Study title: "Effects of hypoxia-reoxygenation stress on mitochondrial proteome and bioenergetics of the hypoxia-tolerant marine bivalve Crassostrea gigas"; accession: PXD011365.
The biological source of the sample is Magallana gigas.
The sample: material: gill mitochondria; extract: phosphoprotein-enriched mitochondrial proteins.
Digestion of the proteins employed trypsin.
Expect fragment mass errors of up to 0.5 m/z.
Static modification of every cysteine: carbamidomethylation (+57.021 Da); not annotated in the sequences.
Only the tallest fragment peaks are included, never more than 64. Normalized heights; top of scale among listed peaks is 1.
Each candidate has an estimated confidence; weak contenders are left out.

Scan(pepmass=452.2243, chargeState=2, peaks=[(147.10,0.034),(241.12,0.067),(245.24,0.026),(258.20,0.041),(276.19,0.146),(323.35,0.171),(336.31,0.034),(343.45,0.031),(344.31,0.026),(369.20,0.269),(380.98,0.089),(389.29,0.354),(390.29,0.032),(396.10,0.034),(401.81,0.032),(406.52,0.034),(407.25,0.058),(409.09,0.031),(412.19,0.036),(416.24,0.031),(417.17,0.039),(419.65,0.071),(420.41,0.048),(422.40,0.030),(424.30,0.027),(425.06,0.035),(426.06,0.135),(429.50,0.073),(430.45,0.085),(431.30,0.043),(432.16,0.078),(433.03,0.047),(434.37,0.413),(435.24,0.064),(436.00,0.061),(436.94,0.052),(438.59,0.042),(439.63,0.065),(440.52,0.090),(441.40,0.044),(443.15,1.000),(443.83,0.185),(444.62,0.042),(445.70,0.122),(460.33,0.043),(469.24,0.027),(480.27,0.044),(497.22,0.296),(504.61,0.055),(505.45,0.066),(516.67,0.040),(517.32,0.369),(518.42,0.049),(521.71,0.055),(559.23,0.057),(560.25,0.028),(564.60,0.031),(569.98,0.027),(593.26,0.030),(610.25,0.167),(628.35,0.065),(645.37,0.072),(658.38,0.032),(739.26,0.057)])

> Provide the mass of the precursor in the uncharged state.
M = (m/z − 1.00728) × 2 = 902.434 Da.

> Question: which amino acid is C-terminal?
The residue is lysine (K).

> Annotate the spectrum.
y(1) +K = 147.10; y(2) +E = 276.19; y(3) +I = 389.29; y(4) +A = 460.33; y(5) +G = 517.32; y(6) +Q = 645.37; y(6)++ = 323.35; y(2)-H2O = 258.20; b(2)-H2O = 241.12; b(3)-H2O = 369.20; b(5)-H2O = 497.22; b(6)-H2O = 610.25; b(7)-H2O = 739.26; prec-H2O++ = 443.15; y(3) isotope = 390.29; y(5) isotope = 518.42

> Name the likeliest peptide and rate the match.
EEQGAIEK, secure

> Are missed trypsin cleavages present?
There are none.

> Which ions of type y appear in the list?
y1, y2, y3, y4, y5 and y6.

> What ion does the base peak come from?
Ion prec-H2O++ is the peak at m/z 443.15: the whole peptide after loss of water.